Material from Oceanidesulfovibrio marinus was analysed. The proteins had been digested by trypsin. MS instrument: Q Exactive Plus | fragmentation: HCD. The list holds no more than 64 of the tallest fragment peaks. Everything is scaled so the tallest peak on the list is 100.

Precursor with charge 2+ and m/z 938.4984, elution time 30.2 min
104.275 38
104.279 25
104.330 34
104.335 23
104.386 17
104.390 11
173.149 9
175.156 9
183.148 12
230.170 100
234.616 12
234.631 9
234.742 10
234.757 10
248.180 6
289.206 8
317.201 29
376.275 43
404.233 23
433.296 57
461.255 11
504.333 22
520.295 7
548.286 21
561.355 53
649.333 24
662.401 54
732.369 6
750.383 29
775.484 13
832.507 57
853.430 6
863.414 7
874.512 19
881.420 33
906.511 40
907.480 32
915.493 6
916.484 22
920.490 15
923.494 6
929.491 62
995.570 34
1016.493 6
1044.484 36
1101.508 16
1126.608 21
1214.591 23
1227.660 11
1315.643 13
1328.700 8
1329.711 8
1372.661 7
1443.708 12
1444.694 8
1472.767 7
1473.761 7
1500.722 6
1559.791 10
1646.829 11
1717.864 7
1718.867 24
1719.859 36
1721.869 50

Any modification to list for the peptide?
Yes - a TMT 6/10/11-plex tag on the N-terminus and a TMT 6/10/11-plex tag on K15.

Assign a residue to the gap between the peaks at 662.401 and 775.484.
The separation is 113.083, consistent with leucine or isoleucine (L/I) at residue mass 113.084.

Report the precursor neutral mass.
Using (m/z − 1.00728) × 2, the mass is 1874.982 Da.

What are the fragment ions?
230.170 tag ion; 929.491 parent-H2O++; 433.296 y2; 832.507 y7; 662.401 y5; 561.355 y4; 376.275 y1; 1044.484 b8; 995.570 y8; 881.420 b7; 750.383 b6; 317.201 b1; 649.333 b5; 404.233 b2; 1214.591 b10; 504.333 y3; 548.286 b4; 1126.608 y9; 1101.508 b9; 1315.643 b11; 775.484 y6; 1227.660 y10; 461.255 b3; 1559.791 y14; 1329.711 y11 iso1; 1328.700 y11; 289.206 a1; 863.414 b7-H2O; 1372.661 b12; 1473.761 y13 iso1; 1472.767 y13; 520.295 a4; 853.430 a7; 1500.722 b14; 732.369 b6-H2O; 1016.493 a8

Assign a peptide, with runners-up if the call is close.
(+229.16)-SSGSTTMYGLTGAGK(+229.16)
Assignment confidence: high

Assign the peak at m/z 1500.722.
The annotation at m/z 1500.722 is b14, which stands for the first 14 residues (SSGSTTMYGLTGAG), charge 1+.

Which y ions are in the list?
y1, y2, y3, y4, y5, y6, y7, y8, y9, y10, y11, y13 and y14.

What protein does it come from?
Dissimilatory sulfite reductase-asociated protein DsvD (DQK91_03405, A0A6P1ZJF5), residues 55 to 69.

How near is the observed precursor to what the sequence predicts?
The theoretical m/z is 938.4980, which gives an error of +0.5 ppm.